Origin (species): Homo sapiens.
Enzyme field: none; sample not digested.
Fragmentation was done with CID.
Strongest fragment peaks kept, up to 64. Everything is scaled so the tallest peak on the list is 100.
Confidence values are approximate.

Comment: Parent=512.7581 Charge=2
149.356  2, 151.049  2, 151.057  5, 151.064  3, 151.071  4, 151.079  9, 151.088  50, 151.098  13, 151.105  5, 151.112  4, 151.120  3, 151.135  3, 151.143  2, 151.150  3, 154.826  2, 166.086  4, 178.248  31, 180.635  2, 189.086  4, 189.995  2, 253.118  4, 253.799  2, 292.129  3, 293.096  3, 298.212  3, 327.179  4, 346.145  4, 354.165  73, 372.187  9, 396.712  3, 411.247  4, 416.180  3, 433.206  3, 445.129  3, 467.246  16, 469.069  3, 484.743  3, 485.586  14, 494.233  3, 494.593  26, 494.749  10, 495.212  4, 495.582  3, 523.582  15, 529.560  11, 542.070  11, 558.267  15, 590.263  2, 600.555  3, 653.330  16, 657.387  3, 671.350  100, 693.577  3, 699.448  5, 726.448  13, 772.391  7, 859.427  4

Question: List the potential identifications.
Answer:
* ATAQWITSF - 0.99

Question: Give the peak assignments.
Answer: y1 at 166.086, internal TS at 189.086, y2 at 253.118, y3 at 354.165, b4 at 372.187, y4 at 467.246, b5 at 558.267, y5 at 653.330, b6 at 671.350, b7 at 772.391, b8 at 859.427

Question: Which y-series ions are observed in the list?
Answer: y1, y2, y3, y4 and y5.

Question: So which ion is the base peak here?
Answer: The ion b6 accounts for m/z 671.350: the first 6 residues (ATAQWI), charge 1+.